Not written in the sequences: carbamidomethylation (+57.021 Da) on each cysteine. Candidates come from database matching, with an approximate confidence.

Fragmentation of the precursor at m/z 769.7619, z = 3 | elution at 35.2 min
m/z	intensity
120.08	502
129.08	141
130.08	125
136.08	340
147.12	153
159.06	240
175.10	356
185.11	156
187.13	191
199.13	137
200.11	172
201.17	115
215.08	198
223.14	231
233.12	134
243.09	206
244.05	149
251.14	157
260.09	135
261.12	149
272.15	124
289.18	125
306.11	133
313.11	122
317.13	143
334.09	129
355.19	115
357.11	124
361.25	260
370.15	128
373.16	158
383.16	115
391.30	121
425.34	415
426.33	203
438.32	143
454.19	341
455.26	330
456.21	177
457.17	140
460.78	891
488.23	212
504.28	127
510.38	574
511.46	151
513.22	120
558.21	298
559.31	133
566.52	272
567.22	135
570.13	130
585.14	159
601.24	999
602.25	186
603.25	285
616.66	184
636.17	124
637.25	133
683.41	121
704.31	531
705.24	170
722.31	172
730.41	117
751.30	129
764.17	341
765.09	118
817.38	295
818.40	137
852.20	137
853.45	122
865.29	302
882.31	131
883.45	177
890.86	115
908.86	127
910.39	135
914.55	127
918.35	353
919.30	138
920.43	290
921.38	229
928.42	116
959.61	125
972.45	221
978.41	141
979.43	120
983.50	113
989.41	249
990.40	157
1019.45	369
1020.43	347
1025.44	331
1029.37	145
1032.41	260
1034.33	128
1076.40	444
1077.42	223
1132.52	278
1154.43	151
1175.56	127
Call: HLPPIYQAVLVSATLTDDVVR
Certainty: 99%
Modifications: none
Theoretical neutral mass: 2306.2634 Da
Error: +0.2 ppm
Explained intensity: 40%
Backbone bonds with an ion: 16 of 20
Observed mass: 2306.264 Da
Matched peaks: [(460.78, "b(8)(2+)"), (510.38, "b(9)(2+)"), (704.31, "y(6)"), (1076.40, "y(10)"), (425.34, "b(7)(2+)"), (1019.45, "b(9)"), (175.10, "y(1)"), (918.35, "y(8)"), (136.08, "Y immonium"), (558.21, "b(5)"), (817.38, "y(7)"), (920.43, "b(8)"), (603.25, "y(5)"), (1132.52, "b(10)"), (361.25, "b(6)(2+)"), (989.41, "y(9)"), (223.14, "b(4)(2+) or a(2)"), (1077.42, "y(10) iso1"), (972.45, "y(9)-NH3"), (488.23, "y(4)"), (705.24, "y(6) iso1"), (373.16, "y(3)"), (251.14, "b(2)"), (990.40, "y(9) iso1"), (919.30, "y(8) iso1"), (818.40, "y(7) iso1"), (910.39, "b(17)(2+)"), (559.31, "b(5) iso1"), (1175.56, "y(11)"), (355.19, "y(3)-H2O")]

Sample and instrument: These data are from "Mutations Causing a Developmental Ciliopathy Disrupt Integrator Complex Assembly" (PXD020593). The study's record names Drosophila melanogaster and Homo sapiens. The sample: strain: S2. Digest: trypsin. Mass spectrometer used: Orbitrap Fusion. MS2 resolution: low (0.5 m/z tolerance).